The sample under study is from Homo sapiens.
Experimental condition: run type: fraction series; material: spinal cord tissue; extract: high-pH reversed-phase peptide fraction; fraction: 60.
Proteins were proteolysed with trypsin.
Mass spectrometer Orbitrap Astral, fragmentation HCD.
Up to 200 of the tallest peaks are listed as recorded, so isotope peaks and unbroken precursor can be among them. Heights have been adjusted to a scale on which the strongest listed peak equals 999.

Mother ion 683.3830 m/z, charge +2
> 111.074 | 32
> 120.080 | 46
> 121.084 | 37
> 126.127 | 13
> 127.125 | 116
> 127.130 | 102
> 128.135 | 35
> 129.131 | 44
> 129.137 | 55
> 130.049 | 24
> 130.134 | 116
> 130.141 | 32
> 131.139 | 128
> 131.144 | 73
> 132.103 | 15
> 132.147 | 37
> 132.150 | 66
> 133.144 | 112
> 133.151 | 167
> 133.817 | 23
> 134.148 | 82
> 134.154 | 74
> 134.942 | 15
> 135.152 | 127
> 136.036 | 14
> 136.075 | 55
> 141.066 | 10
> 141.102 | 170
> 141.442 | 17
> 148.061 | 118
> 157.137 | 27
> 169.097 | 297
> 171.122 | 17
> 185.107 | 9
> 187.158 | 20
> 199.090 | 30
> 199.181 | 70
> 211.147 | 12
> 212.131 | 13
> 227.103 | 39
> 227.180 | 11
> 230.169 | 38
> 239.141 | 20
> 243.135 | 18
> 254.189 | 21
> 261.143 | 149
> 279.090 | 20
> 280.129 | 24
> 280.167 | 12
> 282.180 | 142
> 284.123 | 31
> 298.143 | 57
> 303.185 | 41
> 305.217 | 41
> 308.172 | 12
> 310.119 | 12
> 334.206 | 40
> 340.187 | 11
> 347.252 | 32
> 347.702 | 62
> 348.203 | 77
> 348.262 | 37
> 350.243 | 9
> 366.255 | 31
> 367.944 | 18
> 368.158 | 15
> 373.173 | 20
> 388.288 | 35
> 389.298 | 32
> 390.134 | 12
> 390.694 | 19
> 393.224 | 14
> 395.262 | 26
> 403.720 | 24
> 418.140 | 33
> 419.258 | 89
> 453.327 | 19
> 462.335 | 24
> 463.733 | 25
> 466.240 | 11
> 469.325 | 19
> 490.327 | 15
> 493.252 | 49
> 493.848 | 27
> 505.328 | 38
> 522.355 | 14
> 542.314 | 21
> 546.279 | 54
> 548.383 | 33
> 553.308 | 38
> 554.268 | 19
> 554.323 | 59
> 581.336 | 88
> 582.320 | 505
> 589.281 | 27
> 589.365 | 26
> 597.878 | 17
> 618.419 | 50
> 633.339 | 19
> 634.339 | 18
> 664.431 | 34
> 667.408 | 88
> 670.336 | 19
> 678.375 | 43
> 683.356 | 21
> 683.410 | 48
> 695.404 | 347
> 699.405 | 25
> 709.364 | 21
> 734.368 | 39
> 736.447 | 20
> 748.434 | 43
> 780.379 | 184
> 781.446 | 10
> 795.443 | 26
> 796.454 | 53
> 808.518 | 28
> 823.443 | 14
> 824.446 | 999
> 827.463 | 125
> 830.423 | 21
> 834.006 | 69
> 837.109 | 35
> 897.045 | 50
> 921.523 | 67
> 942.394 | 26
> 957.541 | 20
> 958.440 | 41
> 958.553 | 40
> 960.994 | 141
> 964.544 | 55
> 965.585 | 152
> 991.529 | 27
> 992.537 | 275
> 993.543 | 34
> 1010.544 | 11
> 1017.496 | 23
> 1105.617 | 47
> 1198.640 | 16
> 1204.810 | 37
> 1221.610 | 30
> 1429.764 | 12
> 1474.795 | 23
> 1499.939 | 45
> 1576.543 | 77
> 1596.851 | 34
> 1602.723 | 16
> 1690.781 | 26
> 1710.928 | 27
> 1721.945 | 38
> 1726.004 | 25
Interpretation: (tmtpro)-NYLEPAILE
How sure: 99%
Next best: none found
PTMs: a TMTpro tag on the N-terminus
Elemental formula: C57[13C]7H101N11[15N]2O19
Residues whose order the peaks leave open: P5-A6
Identified fragments: 824.446 b4, 582.320 b2, 695.404 b3, 169.097 internal-PA, 992.537 b6, 141.102 internal-PA-CO, 133.151 reporter ion, 261.143 y2, 282.180 internal-PAI, 131.139 reporter ion, 135.152 reporter ion, 148.061 y1, 127.125 reporter ion, 130.134 reporter ion, 133.144 reporter ion, 127.130 reporter ion, 419.258 b1, 667.408 a3, 134.148 reporter ion, 134.154 reporter ion, 131.144 reporter ion, 132.150 reporter ion, 554.323 a2, 136.075 immonium Y, 129.137 reporter ion, 964.544 a6, 796.454 a4, 1105.617 b7, 129.131 reporter ion, 678.375 b3-NH3, 305.217 cleaved tag, 227.103 internal-EP, 132.147 reporter ion, 128.135 reporter ion, 993.543 b6 iso1, 130.141 reporter ion, 395.262 internal-PAIL, 130.049 y1-H2O, 542.314 y5, 243.135 y2-H2O, 126.127 reporter ion, 340.187 internal-LEP